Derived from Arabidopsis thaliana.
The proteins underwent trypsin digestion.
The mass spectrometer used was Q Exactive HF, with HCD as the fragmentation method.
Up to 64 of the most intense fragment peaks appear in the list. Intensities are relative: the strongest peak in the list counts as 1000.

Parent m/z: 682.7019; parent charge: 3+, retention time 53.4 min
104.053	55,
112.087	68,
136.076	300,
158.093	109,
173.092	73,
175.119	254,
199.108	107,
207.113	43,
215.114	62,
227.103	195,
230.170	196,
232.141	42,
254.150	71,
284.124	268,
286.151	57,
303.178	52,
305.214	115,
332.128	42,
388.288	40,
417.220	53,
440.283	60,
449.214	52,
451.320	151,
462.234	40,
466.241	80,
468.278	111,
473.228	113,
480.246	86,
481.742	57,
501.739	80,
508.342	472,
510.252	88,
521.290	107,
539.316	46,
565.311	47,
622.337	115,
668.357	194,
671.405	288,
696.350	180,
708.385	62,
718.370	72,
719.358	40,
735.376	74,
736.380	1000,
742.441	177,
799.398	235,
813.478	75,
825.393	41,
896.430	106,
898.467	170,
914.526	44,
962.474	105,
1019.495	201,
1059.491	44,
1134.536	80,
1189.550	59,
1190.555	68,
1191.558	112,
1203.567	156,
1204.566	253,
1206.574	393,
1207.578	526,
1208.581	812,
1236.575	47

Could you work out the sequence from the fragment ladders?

The precursor m/z of 682.7019 at charge 3+ translates to a neutral mass of 2045.084 Da.

Series: y; read from: C-terminus; start: water plus a proton (19.018):
y1 451.320: +432.302 = K(+304.21)
y2 508.342: +57.022 = G
y3 671.405: +163.063 = Y
y4 742.441: +71.036 = A
y5 813.478: +71.037 = A
y6 914.526: +101.048 = T
Interval from the last y ion to the full peptide (MH+): 1131.57 = a gap, left open

b series | from N-terminus | start H+ (1.007):
b2 521.290: +520.283 = maybe D + T, or E + S, after taking off the terminal +304.21; order not shown
b3 622.337: +101.047 = T
b4 736.380: +114.043 = N
b6 962.474: +226.094 = maybe E + P; order not shown
b7 1019.495: +57.021 = G

Given the precursor mass, the b ion at 1019.495 and the y ion at 914.526 break bonds that are 113.08 apart: L/I

Combined: <gap 520.283>TN<gap 226.094>GLTAAYGK[TMTpro]. These steps give only the mass of each gap. L stands for leucine or isoleucine, which have the same mass.

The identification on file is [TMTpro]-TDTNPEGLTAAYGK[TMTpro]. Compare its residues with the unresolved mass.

- [TMTpro]-TD: calculated 520.282, observed 520.283
- PE: calculated 226.095, observed 226.094
Peptide mass: 2045.093 Da (calculated).

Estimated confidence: 0.99
Matched peaks: b4 at 736.380; y2 at 508.342; imm(Y) at 136.076; y3 at 671.405; internal PEG at 284.124; b7 at 1019.495; y4 at 742.441; y1 at 451.320; intact tag at 305.214; b3 at 622.337; b2 at 521.290; b6 at 962.474; y5 at 813.478; b4-H2O at 718.370; a4 at 708.385; y6 at 914.526; b4-NH3 at 719.358
Likely interfering peptide: [TMTpro]-YAEMVYAGR, charge 2, m/z 682.36; its peaks: y1 at 175.119; y2 at 232.141; y3 at 303.178; y4 at 466.241; b2 at 539.316; y5 at 565.311; b3 at 668.357; y6 at 696.350; b4 at 799.398; y7 at 825.393; y8 at 896.430; b5 at 898.467